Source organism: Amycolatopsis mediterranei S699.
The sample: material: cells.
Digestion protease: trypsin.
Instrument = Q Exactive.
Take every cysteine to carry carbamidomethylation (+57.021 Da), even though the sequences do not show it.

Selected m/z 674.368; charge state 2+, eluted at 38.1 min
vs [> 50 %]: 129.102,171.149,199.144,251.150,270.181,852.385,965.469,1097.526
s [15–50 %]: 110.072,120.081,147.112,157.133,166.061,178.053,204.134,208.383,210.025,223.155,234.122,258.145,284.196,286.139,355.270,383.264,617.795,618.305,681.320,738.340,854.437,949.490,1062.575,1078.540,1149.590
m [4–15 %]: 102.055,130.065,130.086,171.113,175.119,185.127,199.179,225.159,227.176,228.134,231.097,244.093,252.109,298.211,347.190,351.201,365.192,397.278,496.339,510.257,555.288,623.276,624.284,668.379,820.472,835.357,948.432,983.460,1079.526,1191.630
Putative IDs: {"VVALLNGGGGYAEK": "99%"}
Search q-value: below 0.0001 | From protein: NADPH:quinone reductase and related Zn-dependent oxidoreductase (RAM_42405, A0A9R0UDM6) | Location: 71-84 | Residues whose order the peaks leave open: A12-E13
Peak assignments: 102.055 immonium E; 129.102 y1-H2O; 130.086 y1-NH3; 147.112 y1; 157.133 int AL-CO; 171.113 int VA; 171.149 a2; 185.127 int AL; 199.144 b2; 199.179 int LL-CO; 227.176 int LL; 228.134 int LN; 258.145 y2-H2O; 270.181 b3; 284.196 int VAL; 298.211 int ALL; 347.190 y3; 355.270 a4; 383.264 b4; 397.278 int VALL; 510.257 y4; 681.320 y7; 738.340 y8; 820.472 b10-H2O; 835.357 y9-NH3; 852.385 y9; 948.432 y10-NH3; 965.469 y10; 1149.590 y12